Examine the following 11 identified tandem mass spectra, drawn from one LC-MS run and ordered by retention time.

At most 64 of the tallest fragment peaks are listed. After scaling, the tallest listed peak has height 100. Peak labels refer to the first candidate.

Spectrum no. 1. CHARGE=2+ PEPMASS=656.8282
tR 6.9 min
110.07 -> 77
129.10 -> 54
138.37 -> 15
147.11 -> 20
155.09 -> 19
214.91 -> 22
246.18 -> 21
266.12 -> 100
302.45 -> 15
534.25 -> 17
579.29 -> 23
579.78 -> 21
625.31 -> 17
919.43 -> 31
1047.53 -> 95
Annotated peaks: y1 at 147.11 | y2 at 246.18 | y8 at 919.43 | y9 at 1047.53 | b2 at 266.12 | b9^2 at 534.25 | y1-H2O at 129.10 | y10-H2O^2 at 579.29 | y10-NH3^2 at 579.78 | immonium H at 110.07
Suggested sequence: HQKVDDTNEVK 90%

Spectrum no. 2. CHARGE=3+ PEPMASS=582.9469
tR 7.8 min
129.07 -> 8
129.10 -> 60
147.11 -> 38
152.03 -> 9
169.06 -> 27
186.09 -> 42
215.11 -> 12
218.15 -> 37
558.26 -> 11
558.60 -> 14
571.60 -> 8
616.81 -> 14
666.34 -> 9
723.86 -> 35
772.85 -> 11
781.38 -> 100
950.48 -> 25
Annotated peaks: y1 at 147.11 | y2 at 218.15 | y10^2 at 616.81 | y11^2 at 666.34 | y12^2 at 723.86 | y13^2 at 781.38 | b2 at 186.09 | y1-H2O at 129.10 | b2-NH3 at 169.06
Suggested sequence: GQDDVQRQEESKEAK 90%

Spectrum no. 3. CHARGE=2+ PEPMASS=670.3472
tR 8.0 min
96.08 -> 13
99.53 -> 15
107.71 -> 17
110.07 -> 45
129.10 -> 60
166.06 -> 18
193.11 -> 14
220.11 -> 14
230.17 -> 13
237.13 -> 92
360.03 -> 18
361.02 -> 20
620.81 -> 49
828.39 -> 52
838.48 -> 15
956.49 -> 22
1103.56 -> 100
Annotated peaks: y7 at 828.39 | y8 at 956.49 | y9 at 1103.56 | y10^2 at 620.81 | b2 at 237.13 | immonium H at 110.07
Suggested sequence: VHFKNTHETAR 90%

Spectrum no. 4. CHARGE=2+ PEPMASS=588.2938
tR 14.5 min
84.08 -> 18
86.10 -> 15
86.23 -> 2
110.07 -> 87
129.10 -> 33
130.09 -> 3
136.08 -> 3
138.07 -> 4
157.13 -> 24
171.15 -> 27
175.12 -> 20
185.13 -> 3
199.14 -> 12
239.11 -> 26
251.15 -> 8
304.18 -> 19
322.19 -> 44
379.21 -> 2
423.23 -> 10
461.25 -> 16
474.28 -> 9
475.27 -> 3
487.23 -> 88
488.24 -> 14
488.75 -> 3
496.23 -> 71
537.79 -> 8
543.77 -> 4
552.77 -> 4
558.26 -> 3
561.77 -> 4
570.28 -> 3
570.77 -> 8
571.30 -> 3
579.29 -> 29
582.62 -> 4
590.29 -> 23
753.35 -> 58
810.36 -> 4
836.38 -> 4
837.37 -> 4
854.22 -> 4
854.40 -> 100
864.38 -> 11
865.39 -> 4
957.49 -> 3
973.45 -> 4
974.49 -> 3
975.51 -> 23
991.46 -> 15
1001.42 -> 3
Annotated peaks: y1 at 175.12 | y4 at 461.25 | y5 at 590.29 | y6 at 753.35 | y7 at 854.40 | y8 at 991.46 | y8^2 at 496.23 | y9^2 at 552.77 | b2 at 185.13 | b3 at 322.19 | b4 at 423.23 | y7-NH3 at 837.37 | y8-H2O at 973.45 | y8-H2O^2 at 487.23 | y9-H2O^2 at 543.77 | b3-H2O at 304.18 | a2 at 157.13 | p-H2O^2 at 579.29 | internal HT at 239.11 | internal LH at 251.15 | immonium L/I at 86.10 | immonium H at 110.07 | immonium Y at 136.08
Suggested sequence: ALHTYETANR 99%

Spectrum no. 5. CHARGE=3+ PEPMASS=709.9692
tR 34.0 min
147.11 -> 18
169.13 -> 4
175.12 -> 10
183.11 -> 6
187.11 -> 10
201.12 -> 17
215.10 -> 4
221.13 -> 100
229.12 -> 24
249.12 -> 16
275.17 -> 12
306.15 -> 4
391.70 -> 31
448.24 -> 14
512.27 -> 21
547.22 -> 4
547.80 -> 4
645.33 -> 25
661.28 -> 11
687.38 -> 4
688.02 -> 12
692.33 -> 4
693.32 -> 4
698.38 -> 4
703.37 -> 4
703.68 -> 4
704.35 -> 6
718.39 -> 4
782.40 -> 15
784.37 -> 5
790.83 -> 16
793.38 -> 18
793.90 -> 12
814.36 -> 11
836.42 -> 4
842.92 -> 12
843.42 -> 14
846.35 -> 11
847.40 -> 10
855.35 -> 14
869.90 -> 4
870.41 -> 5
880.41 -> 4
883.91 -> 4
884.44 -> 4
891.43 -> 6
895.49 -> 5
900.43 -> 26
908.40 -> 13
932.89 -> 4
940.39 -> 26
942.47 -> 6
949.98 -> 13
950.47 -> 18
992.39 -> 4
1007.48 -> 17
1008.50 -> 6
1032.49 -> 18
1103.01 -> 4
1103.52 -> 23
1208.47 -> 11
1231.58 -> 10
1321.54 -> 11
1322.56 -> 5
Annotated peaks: y1 at 147.11 | y8 at 992.39 | y9^2 at 547.22 | y10 at 1208.47 | y11 at 1321.54 | y11^2 at 661.28 | y13^2 at 790.83 | y16^2 at 940.39 | b2 at 249.12 | b3 at 306.15 | y14-NH3^2 at 846.35 | y16-CH4SO^2 at 908.40 | a2 at 221.13
Suggested sequence: TFGNQC[Carbamidomethyl]VLDTHNC[Carbamidomethyl]EM[Oxidation]GTK 99%

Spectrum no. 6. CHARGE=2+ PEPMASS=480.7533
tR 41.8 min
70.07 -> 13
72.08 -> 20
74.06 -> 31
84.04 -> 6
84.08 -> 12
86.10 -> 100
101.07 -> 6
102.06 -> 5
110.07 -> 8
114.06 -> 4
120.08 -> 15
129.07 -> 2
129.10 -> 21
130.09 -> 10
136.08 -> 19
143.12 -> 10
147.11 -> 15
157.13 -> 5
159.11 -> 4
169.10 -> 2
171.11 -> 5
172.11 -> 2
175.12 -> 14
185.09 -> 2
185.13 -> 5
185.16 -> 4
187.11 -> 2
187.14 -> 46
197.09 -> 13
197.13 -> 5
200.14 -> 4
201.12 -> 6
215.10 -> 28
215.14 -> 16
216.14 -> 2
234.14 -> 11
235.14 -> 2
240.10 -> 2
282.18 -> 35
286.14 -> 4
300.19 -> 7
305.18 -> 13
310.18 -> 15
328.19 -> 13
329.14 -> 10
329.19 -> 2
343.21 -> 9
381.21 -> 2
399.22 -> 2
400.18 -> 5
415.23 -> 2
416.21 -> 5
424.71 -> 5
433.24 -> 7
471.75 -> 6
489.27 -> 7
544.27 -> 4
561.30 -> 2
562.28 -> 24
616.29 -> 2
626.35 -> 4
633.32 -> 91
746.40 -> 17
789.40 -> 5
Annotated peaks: y1 at 147.11 | y2 at 234.14 | y3 at 305.18 | y4 at 433.24 | y5 at 562.28 | y6 at 633.32 | y7 at 746.40 | b1 at 114.06 | b2 at 215.10 | b3 at 328.19 | b4 at 399.22 | y1-H2O at 129.10 | y1-NH3 at 130.09 | y2-H2O at 216.14 | y4-H2O at 415.23 | y4-NH3 at 416.21 | y5-H2O at 544.27 | y6-NH3 at 616.29 | b2-H2O at 197.09 | b3-H2O at 310.18 | b4-H2O at 381.21 | a2 at 187.11 | a3 at 300.19 | p-H2O^2 at 471.75 | internal LA-CO at 157.13 | internal LA at 185.13 | internal TL-CO at 187.14 | internal TL-H2O at 197.13 | internal TL at 215.14 | internal AEQ at 329.14 | internal AEQA at 400.18 | immonium T at 74.06 | immonium E-H2O at 84.04 | immonium K-NH3 at 84.08 | immonium L/I at 86.10 | immonium Q at 101.07 | immonium E at 102.06
Suggested sequence: [Acetyl]-ATLAEQASK 99%

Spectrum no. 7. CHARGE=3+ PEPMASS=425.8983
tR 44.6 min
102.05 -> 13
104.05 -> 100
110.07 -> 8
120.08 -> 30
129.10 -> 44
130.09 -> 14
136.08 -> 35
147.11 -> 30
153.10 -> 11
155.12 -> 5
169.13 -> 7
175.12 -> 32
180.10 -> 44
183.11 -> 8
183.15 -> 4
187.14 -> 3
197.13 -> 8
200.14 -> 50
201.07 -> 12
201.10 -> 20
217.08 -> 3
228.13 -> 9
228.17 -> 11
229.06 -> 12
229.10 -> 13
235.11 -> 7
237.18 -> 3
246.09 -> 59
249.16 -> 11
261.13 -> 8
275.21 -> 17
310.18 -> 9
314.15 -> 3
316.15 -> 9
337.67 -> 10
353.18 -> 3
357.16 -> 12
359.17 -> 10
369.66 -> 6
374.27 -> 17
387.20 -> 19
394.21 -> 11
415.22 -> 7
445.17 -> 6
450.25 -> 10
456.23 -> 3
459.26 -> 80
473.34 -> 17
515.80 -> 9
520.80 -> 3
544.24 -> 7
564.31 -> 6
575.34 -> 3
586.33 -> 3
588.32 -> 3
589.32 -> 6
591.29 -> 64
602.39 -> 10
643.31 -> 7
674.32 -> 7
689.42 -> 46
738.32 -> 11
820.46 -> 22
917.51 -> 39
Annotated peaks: y1 at 147.11 | y2 at 275.21 | y3 at 374.27 | y4 at 473.34 | y4^2 at 237.18 | y5 at 602.39 | y6 at 689.42 | y7 at 820.46 | y8 at 917.51 | y8^2 at 459.26 | y9^2 at 515.80 | b2 at 246.09 | b3 at 359.17 | b4 at 456.23 | y1-H2O at 129.10 | y1-NH3 at 130.09 | y8-H2O^2 at 450.25 | y10-NH3^2 at 564.31 | b2-NH3 at 229.06 | internal NL-CO at 200.14 | internal PM-CO at 201.10 | internal SE at 217.08 | internal NL at 228.13 | internal VK at 228.17 | internal PM at 229.10 | internal SEVV at 415.22 | internal PMSE at 445.17 | internal PMSEV at 544.24 | internal PMSEVV at 643.31 | immonium E at 102.05 | immonium M at 104.05
Suggested sequence: MNLPMSEVVKK 99%

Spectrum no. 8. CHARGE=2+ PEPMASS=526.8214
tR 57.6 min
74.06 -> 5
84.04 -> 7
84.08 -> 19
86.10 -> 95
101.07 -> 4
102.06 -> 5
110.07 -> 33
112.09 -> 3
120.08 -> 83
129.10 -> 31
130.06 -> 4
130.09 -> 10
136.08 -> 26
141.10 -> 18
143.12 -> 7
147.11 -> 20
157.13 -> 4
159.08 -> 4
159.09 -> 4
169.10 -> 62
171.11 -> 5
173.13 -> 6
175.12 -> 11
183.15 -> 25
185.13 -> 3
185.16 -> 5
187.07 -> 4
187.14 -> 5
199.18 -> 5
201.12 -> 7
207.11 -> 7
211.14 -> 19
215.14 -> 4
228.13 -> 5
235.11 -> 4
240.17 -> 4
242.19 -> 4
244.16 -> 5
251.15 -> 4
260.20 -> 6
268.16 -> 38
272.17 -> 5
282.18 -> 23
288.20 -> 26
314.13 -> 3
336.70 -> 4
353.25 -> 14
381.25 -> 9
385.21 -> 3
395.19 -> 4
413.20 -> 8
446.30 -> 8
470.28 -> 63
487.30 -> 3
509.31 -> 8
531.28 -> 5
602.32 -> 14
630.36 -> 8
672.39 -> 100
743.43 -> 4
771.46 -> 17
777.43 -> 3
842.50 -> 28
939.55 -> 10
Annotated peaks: y1 at 147.11 | y2 at 260.20 | y4 at 446.30 | y6 at 672.39 | y6^2 at 336.70 | y7 at 771.46 | y8 at 842.50 | y9 at 939.55 | y9^2 at 470.28 | b2 at 211.14 | b3 at 282.18 | b4 at 381.25 | y1-H2O at 129.10 | y1-NH3 at 130.09 | y2-H2O at 242.19 | a2 at 183.15 | a4 at 353.25 | internal PA-CO at 141.10 | internal AV-CO at 143.12 | internal PA at 169.10 | internal AV at 171.11 | internal PAV at 268.16 | internal PES at 314.13 | internal VPES at 413.20 | immonium E-H2O at 84.04 | immonium K-NH3 at 84.08 | immonium L/I at 86.10 | immonium E at 102.06
Suggested sequence: LPAVPESVLK 99%

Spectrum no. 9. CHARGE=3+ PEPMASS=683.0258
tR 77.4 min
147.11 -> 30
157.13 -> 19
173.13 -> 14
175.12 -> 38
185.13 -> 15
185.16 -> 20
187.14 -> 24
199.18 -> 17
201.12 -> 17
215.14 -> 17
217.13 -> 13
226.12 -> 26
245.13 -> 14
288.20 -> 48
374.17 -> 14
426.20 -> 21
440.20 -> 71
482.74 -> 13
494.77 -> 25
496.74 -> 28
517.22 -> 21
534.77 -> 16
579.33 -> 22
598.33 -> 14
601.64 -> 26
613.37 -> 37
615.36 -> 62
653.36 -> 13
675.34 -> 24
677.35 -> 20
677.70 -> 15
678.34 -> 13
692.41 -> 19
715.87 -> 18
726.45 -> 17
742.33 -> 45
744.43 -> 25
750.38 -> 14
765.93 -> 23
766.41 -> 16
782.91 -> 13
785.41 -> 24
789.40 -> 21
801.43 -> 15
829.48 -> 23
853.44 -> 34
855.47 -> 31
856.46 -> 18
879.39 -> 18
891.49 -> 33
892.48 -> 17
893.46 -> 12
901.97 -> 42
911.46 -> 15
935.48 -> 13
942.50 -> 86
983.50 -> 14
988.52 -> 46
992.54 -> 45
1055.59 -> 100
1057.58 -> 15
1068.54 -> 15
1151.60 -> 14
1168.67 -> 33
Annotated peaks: y1 at 175.12 | y2 at 288.20 | y4 at 579.33 | y5 at 692.41 | y6 at 855.47 | y7 at 942.50 | y8 at 1055.59 | y9 at 1168.67 | y10^2 at 653.36 | y12^2 at 765.93 | y13^2 at 801.43 | b5 at 517.22 | b7 at 742.33 | b8 at 879.39 | b8^2 at 440.20 | b9^2 at 496.74 | b12^2 at 678.34 | p-NH3^3 at 677.35
Suggested sequence: DSDKAPQHLLSYLQYIR 99%

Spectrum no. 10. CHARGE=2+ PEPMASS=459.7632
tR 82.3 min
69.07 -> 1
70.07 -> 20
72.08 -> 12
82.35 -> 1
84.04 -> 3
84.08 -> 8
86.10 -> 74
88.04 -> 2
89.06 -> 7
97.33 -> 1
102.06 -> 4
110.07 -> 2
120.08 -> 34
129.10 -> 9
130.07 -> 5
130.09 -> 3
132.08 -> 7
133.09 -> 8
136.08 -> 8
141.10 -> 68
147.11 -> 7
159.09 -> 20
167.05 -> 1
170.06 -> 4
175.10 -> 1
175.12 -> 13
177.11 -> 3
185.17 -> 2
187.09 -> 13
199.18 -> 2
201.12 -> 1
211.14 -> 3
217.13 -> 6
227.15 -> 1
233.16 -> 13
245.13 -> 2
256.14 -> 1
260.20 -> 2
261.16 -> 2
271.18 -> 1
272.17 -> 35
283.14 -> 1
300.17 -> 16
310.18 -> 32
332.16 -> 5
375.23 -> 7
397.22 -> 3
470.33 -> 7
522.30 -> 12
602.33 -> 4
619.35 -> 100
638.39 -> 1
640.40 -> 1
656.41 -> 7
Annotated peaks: y1 at 175.12 | y3 at 375.23 | y4 at 522.30 | y5 at 619.35 | y5^2 at 310.18 | b2 at 300.17 | b3 at 397.22 | y2-NH3 at 271.18 | y5-NH3 at 602.33 | a2 at 272.17 | internal SL at 201.12 | internal PF-CO at 217.13 | internal PF at 245.13 | internal PFS at 332.16 | immonium P at 70.07 | immonium L/I at 86.10 | immonium F at 120.08 | immonium W at 159.09
Suggested sequence: IWPFSLR 85%

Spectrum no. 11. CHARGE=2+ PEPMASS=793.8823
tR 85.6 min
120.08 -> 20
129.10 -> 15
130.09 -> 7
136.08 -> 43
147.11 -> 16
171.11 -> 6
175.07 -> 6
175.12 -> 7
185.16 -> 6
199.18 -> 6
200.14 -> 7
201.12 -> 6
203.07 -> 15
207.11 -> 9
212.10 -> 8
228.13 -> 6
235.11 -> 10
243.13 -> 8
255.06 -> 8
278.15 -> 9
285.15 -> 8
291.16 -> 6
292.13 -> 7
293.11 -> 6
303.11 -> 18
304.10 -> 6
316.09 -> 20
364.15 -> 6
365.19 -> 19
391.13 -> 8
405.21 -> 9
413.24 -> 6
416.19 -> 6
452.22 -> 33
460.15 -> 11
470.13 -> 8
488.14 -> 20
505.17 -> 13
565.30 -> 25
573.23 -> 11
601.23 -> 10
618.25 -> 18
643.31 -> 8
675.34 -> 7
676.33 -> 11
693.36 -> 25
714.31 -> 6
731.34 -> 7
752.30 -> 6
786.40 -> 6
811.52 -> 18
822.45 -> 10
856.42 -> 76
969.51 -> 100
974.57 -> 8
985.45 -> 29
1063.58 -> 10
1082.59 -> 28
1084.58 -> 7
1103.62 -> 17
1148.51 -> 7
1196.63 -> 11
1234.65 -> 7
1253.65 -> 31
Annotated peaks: y1 at 147.11 | y2 at 278.15 | y3 at 365.19 | y4 at 452.22 | y5 at 565.30 | y6 at 693.36 | y7 at 856.42 | y8 at 969.51 | y9 at 1082.59 | y10 at 1196.63 | y11 at 1253.65 | b2 at 203.07 | b4 at 391.13 | b5 at 505.17 | b6 at 618.25 | b7 at 731.34 | y1-H2O at 129.10 | y1-NH3 at 130.09 | y6-H2O at 675.34 | y6-NH3 at 676.33 | b3-H2O at 316.09 | b5-NH3 at 488.14 | b6-NH3 at 601.23 | b7-NH3 at 714.31 | a2 at 175.07 | internal NI-CO at 200.14 | internal LS at 201.12 | internal NI at 228.13 | internal GNI at 285.15 | internal YQ at 292.13 | internal MGN at 303.11 | internal LYQ at 405.21 | internal MGNI at 416.19 | immonium Y at 136.08
Suggested sequence: DSMGNILYQLSSMK 99%
Probably mixed in: FIRLPAIYEMYPNMFFDSK (3+, m/z 794.73): y5 at 643.31 | b7 at 811.52 | y8 at 985.45 | b9 at 1103.62 | y9 at 1148.51

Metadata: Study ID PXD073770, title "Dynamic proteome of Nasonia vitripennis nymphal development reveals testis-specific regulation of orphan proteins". Biological source: Nasonia vitripennis. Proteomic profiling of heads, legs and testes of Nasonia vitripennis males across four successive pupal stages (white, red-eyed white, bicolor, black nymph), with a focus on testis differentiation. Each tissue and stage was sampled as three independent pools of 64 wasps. Proteins were cut into peptides with trypsin. MS used: Q Exactive HF.